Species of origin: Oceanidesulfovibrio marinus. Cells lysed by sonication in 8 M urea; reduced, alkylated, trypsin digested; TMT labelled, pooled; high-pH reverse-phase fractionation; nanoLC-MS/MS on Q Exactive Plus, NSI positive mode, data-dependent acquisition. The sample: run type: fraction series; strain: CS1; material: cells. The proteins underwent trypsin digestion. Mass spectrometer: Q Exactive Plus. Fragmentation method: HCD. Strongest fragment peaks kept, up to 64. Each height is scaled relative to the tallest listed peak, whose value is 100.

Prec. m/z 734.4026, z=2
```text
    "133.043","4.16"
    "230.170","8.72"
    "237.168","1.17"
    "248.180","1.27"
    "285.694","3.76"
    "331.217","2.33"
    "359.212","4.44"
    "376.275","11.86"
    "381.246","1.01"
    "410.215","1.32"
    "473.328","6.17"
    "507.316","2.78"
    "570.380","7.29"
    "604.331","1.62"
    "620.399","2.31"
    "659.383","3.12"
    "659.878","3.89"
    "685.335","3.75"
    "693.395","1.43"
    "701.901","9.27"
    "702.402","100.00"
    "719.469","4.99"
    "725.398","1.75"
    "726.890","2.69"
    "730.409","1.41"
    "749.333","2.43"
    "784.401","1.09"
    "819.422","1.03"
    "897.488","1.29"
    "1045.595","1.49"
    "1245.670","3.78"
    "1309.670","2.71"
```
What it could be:
  (+229.16)-EM(+15.99)QDVLMK(+229.16) | high
PTMs: a TMT 6/10/11-plex tag on the N-terminus, oxidation on M2 and a TMT 6/10/11-plex tag on K8
Formula: C57[13C]8H112N12[15N]2O19S2
Calculated mass: 1466.7879 Da
Precursor error: +1.9 ppm
Intensity explained: 72%
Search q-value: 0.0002
Source protein: DUF169 domain-containing protein (DQK91_10965, A0A6P1ZIZ5)
Protein positions: 5-12
Species: Oceanidesulfovibrio marinus
Neutral mass: 1466.791 Da
Peak identities:
230.170 whole tag
331.217 a1
359.212 b1
376.275 y1
507.316 y2
620.399 y3
685.335 b4-CH4SO
702.402 precursor-CH4SO^2
719.469 y4
725.398 precursor-H2O^2
749.333 b4
784.401 b5-CH4SO
897.488 b6-CH4SO
1045.595 y7-CH4SO
Likely co-fragmented peptide: (+229.16)-M(+15.99)QVNTMDC(+57.02)QGC(+57.02)GNC(+57.02)ADIC(+57.02)PPK(+229.16) (4+, m/z 733.33): y2 473.328, y3 570.380, b3 604.331, y4 730.409, b5 819.422